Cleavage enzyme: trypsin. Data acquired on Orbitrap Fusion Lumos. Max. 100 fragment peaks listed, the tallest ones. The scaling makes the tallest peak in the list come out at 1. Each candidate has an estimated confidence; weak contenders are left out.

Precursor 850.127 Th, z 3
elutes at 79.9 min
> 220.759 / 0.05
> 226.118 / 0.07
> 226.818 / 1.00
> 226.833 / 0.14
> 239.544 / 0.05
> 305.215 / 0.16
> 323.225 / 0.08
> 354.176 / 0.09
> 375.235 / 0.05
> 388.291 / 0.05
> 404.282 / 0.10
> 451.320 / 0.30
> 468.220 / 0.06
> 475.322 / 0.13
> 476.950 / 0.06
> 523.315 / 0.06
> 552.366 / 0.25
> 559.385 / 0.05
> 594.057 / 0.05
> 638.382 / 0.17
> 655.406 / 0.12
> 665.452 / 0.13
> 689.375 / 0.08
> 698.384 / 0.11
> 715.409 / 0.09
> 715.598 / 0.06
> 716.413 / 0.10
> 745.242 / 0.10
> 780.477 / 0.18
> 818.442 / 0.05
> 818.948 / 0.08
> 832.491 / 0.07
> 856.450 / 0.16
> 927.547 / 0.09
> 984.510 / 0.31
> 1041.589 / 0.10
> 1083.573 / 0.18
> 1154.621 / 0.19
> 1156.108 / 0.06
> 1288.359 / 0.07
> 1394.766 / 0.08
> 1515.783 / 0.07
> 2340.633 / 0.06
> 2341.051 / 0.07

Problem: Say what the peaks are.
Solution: b5+ 984.510 | y1+ 451.320 | y2+ 552.366 | b7+ 1154.621 | b6+ 1083.573 | y4+ 780.477 | b3+ 638.382 | b4+ 856.450 | intact tag 305.215 | y3+ 665.452 | b2+ 475.322 | y6+ 1041.589 | b1+ 404.282 | internal PQQ 354.176 | y5+ 927.547 | y9+ 1394.766 | y9-NH3++ 689.375 | internal PQ 226.118 | internal PQQN 468.220

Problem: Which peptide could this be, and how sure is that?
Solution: (+304.21)-VAYW(+31.99)QVAPQQNFDLTK(+304.21)
Reliability: 90%

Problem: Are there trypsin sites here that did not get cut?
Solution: Zero.

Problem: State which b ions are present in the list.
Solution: b1, b2, b3, b4, b5, b6 and b7.

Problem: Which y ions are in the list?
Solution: y1, y2, y3, y4, y5, y6 and y9.